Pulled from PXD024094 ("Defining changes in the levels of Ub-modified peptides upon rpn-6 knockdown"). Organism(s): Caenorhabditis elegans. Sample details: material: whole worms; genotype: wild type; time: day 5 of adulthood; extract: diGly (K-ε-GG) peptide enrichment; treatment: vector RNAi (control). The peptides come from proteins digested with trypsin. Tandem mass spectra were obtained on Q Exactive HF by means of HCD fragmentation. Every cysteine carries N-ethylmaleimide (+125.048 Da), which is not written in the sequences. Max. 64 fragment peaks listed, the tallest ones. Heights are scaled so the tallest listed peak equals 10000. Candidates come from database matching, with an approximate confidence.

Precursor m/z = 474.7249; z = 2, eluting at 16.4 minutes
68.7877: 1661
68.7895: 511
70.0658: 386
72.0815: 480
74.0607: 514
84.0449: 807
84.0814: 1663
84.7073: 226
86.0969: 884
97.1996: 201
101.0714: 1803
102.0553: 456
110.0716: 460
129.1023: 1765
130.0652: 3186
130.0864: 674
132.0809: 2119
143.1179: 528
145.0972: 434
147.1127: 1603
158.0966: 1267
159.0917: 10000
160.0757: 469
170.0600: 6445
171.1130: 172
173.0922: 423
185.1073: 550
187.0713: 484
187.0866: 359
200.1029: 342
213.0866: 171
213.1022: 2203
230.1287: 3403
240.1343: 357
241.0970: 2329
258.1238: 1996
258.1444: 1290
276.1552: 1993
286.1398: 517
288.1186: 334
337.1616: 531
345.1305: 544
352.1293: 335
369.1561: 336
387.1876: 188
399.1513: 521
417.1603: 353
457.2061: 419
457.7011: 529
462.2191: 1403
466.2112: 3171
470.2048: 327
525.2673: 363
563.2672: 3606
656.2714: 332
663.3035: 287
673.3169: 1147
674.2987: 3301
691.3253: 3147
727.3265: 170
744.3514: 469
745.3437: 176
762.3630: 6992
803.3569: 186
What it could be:
  WAQTGEEK (confident, 99%)
Mods: none; Elemental formula: C41H61N11O15; Monoisotopic mass: 947.4349 Da; Cleavages seen: 6 of 7; Source protein: Vitellogenin-6 (vit-6, P18948); Protein's organism: Caenorhabditis elegans
What each peak is: 147.11 [y(1)], 276.16 [y(2)], 462.22 [y(4)], 563.27 [y(5)], 691.33 [y(6)], 762.36 [y(7)], 258.12 [b(2)], 129.10 [y(1)-H2O], 130.09 [y(1)-NH3], 258.14 [y(2)-H2O], 387.19 [y(3)-H2O], 673.32 [y(6)-H2O], 674.30 [y(6)-NH3], 337.16 [y(6)-H2O++], 744.35 [y(7)-H2O], 369.16 [b(3)-NH3], 470.20 [b(4)-NH3], 656.27 [b(6)-NH3], 230.13 [a(2)], 466.21 [p-NH3++], 187.07 [int GE], 200.10 [int AQ], 288.12 [int TGE], 417.16 [int TGEE], 74.06 [T immonium], 84.04 [E-H2O immonium], 84.08 [K-NH3 immonium], 101.07 [Q immonium], 102.06 [E immonium], 159.09 [W immonium]